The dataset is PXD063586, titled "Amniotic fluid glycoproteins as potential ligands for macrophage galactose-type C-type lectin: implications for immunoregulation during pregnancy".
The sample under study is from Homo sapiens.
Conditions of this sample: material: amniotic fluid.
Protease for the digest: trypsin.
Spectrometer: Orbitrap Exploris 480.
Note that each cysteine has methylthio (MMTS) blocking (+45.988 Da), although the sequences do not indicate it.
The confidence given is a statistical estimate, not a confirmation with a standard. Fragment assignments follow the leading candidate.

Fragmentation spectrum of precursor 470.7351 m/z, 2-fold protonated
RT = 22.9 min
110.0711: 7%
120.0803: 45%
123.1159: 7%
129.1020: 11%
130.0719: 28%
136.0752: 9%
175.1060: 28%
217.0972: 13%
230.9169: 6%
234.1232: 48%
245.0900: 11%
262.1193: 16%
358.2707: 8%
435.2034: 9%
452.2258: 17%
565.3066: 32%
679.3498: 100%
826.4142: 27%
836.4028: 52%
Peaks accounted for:
679.3498: y5
234.1232: a2
120.0803: imm F
565.3066: y4
826.4142: y6
452.2258: y3
262.1193: b2
245.0900: b2-NH3
136.0752: imm Y
435.2034: y3-NH3
Sequence: NFNINYR 0.99
Modifications: none; Theoretical neutral mass: 939.4563 Da; Precursor mass error: -0.7 ppm; Matched intensity: 66%; Bond coverage: 4 of 6; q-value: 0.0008; Neutral mass: 939.456 Da; Peptide ends: one end was not made by the enzyme; Residues whose order the peaks leave open: N5-R7